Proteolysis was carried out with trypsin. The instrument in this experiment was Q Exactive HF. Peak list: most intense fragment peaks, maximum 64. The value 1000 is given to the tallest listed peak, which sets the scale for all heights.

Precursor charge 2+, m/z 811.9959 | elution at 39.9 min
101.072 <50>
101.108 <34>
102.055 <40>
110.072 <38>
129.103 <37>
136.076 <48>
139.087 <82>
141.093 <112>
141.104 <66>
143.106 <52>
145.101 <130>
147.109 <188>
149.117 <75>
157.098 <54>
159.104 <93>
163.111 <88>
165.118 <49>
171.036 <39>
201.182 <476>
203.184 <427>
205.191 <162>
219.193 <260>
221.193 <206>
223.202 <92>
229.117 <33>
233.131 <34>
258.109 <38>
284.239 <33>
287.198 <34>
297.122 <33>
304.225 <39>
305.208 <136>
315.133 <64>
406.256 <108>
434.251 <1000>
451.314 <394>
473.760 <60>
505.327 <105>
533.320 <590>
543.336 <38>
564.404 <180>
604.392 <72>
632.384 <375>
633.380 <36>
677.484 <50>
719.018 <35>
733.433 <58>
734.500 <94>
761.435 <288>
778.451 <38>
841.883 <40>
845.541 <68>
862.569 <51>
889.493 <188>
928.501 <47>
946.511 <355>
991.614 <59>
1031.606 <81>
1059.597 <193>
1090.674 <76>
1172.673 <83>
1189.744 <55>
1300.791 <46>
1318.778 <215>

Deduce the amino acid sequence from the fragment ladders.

Precursor record: m/z 811.9959 | charge 2+ | neutral mass 1621.977 Da.

y fragments, read from the C-terminus, starting with one water and one proton (19.018):
y1 451.314: +432.296 = K(+304.21)
y2 564.404: +113.090 = L/I
y3 677.484: +113.080 = L/I
y4 734.500: +57.016 = G
y5 862.569: +128.069 = Q
y6 991.614: +129.045 = E
y7 1090.674: +99.060 = V
y8 1189.744: +99.070 = V
Mass difference, last y ion to MH+: 433.24 = E with the terminal +304.21

Here is the b series, read from the N-terminus and starting from a proton (1.007):
b1 434.251: +433.244 = E with the terminal +304.21
b2 533.320: +99.069 = V
b3 632.384: +99.064 = V
b4 761.435: +129.051 = E
b5 889.493: +128.058 = Q
b6 946.511: +57.018 = G
b7 1059.597: +113.086 = L/I
b8 1172.673: +113.076 = L/I
The whole peptide (MH+ - H2O) lies 432.30 above the last b ion, matching K(+304.21)

Matched peptide: [iTRAQ8plex]-EVVEQGLLK[iTRAQ8plex]. Calculated mass: 1621.986 Da. Telling L from I takes more than these masses.

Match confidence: 99%
Interpreted peaks: 451.31 = y1 +K[iTRAQ8plex], 564.40 = y2 +L, 677.48 = y3 +L, 734.50 = y4 +G, 862.57 = y5 +Q, 991.61 = y6 +E, 1090.67 = y7 +V, 1189.74 = y8 +V, 434.25 = b1 +[iTRAQ8plex]-E, 533.32 = b2 +V, 632.38 = b3 +V, 761.44 = b4 +E, 889.49 = b5 +Q, 946.51 = b6 +G, 1059.60 = b7 +L, 1172.67 = b8 +L, 845.54 = y5-NH3, 928.50 = b6-H2O, 406.26 = a1, 505.33 = a2, 604.39 = a3, 733.43 = a4, 1031.61 = a7, 229.12 = int(VE), 258.11 = int(EQ), 101.07 = Imm-Q, 102.06 = Imm-E